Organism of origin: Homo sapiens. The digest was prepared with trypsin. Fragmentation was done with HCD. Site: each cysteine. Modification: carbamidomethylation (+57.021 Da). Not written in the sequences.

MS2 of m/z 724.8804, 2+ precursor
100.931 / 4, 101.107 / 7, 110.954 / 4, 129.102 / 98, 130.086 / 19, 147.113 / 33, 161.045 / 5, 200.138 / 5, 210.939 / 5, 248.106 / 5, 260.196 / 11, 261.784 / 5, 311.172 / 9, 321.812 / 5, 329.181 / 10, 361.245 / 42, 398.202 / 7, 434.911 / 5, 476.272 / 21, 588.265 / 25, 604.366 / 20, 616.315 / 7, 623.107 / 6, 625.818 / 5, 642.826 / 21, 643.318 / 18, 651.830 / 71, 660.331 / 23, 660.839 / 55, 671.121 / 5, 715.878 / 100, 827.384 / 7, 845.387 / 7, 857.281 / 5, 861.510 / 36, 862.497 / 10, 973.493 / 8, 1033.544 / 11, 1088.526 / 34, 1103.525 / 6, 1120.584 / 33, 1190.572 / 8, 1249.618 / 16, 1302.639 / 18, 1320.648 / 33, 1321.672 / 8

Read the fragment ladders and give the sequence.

The precursor sits at m/z 724.8804 with charge 2+, so the neutral mass is 1447.746 Da.

Reading from the C-terminal end, the y series starts at water plus a proton (19.018):
y1 147.113: +128.095 = K
y2 260.196: +113.083 = L/I
y3 361.245: +101.049 = T
y4 476.272: +115.027 = D
y5 604.366: +128.094 = K
y7 861.510: +257.144 = possibly E + K, or R + T (order not shown)
y9 1033.544: +172.034 = possibly D + G (order not shown)
y10 1120.584: +87.040 = S
y11 1249.618: +129.034 = E
y12 1320.648: +71.030 = A
Subtract the last y ion from the whole peptide (MH+): 128.11 = K

b series from the N-terminal end, starting value H+ (1.007):
b2 200.138: +199.131 = possibly A + K (order not shown)
b3 329.181: +129.043 = E
b? 588.265: +259.084 = possibly C(+57.02) + V, or M + Q (order not shown)
b? 845.387: +257.122 = possibly A + W, or E + K (order not shown)
b? 973.493: +128.106 = K
b? 1088.526: +115.033 = D
b? 1302.639: +214.113 = possibly D + V, or L/I + T (order not shown)
Interval from the last b ion to the full peptide (MH+ less H2O): 128.10 = K

Result: KAES(172.034 Da)(257.122 Da)KDTLK, incomplete where a mass is shown. I and L are not distinguished.

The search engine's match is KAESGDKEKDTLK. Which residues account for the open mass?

The gap of 172.034 is GD, calculated 172.048.
The gap of 257.122 is KE, calculated 257.138.
Total: 1447.752 Da calculated, 1447.746 Da from the precursor.

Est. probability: 99%
Peak labels: 101.107 (a1); 129.102 (y1-H2O); 130.086 (y1-NH3); 147.113 (y1); 200.138 (b2); 260.196 (y2); 311.172 (b3-H2O); 329.181 (b3); 361.245 (y3); 398.202 (b4-H2O); 476.272 (y4); 588.265 (b6); 604.366 (y5); 616.315 (y11-H2O++); 642.826 (b12-H2O++); 643.318 (b12-NH3++); 651.830 (b12++); 660.839 (y12++); 715.878 (precursor-H2O++); 827.384 (b8-H2O); 845.387 (b8); 861.510 (y7); 973.493 (b9); 1033.544 (y9); 1088.526 (b10); 1120.584 (y10); 1249.618 (y11); 1302.639 (b12); 1320.648 (y12)